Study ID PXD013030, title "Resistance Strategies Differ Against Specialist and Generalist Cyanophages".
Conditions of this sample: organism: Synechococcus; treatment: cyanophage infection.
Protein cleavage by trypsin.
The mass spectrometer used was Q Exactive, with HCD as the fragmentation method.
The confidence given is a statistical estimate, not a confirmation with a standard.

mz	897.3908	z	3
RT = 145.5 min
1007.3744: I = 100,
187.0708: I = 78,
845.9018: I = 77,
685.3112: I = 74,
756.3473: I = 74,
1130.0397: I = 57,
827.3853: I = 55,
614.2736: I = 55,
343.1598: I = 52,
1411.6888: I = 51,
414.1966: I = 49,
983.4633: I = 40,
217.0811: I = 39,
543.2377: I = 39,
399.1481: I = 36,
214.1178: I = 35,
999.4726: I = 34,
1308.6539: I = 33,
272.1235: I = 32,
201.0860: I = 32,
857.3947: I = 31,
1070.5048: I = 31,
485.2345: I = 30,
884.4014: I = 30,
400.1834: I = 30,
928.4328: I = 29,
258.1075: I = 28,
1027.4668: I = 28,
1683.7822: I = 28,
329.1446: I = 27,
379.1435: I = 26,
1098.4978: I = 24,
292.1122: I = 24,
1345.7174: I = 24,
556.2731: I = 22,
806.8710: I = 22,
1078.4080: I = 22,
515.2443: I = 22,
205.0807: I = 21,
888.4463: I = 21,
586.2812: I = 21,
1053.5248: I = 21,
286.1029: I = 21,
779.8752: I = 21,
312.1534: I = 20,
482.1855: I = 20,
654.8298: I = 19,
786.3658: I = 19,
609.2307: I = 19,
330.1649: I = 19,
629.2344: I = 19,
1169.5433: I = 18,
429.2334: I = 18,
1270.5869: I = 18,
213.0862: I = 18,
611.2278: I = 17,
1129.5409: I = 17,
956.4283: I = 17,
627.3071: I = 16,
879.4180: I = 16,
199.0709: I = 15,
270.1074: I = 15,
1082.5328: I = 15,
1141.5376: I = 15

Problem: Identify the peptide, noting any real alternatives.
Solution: AAAEAEAAAAAEAAKAEDAPDGETESSEG (99%)

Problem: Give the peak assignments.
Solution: {"1007.3744": "y(10)", "187.0708": "y(2)-H2O", "685.3112": "b(8)", "756.3473": "b(9)", "827.3853": "b(10)", "614.2736": "b(7)", "343.1598": "b(4)", "414.1966": "b(5)", "217.0811": "int. ES", "543.2377": "b(6)", "399.1481": "int. DAPD", "214.1178": "b(3)", "999.4726": "a(12)", "272.1235": "int. AAE", "201.0860": "int. AE", "1070.5048": "a(13)", "1027.4668": "b(12)", "1683.7822": "b(19)", "379.1435": "y(4)", "1098.4978": "b(13)", "292.1122": "y(3)", "806.8710": "b(18)(2+)", "1078.4080": "y(11)", "515.2443": "a(6)", "205.0807": "y(2)", "586.2812": "a(7)", "609.2307": "y(6)", "629.2344": "int. PDGETE", "1169.5433": "b(14)", "213.0862": "int. PD", "199.0709": "int. ES-H2O", "270.1074": "int. PDG", "1141.5376": "a(14)"}

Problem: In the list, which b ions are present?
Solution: b3, b4, b5, b6, b7, b8, b9, b10, b12, b13, b14, b18 and b19.